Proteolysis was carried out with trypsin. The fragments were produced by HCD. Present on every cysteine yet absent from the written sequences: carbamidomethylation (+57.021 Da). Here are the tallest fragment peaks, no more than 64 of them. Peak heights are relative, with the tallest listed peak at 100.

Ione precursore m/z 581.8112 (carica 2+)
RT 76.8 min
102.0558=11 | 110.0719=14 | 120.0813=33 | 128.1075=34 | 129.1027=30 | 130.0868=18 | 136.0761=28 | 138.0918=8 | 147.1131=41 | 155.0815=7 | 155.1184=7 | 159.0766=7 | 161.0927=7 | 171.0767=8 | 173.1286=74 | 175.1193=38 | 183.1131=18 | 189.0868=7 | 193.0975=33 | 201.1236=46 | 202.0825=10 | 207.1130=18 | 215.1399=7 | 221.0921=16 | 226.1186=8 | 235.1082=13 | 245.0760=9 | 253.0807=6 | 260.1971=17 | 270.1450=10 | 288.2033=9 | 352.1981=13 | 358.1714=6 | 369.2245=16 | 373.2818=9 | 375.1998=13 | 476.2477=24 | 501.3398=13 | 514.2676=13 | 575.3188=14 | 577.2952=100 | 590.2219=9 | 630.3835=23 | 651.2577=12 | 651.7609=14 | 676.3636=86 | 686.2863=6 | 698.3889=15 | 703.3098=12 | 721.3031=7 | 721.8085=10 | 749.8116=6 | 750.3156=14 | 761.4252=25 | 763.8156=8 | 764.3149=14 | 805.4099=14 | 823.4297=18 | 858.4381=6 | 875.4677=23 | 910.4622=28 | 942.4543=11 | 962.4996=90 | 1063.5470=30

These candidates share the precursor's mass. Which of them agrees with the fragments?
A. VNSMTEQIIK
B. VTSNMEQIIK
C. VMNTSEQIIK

B; VTSNMEQIIK.

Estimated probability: 0.99
Explained peaks:
147.1131: y1
260.1971: y2
373.2818: y3
501.3398: y4
630.3835: y5
761.4252: y6
875.4677: y7
962.4996: y8
1063.5470: y9
201.1236: b2
129.1027: y1-H2O
130.0868: y1-NH3
858.4381: y7-NH3
183.1131: b2-H2O
270.1450: b3-H2O
173.1286: a2
102.0558: E immonium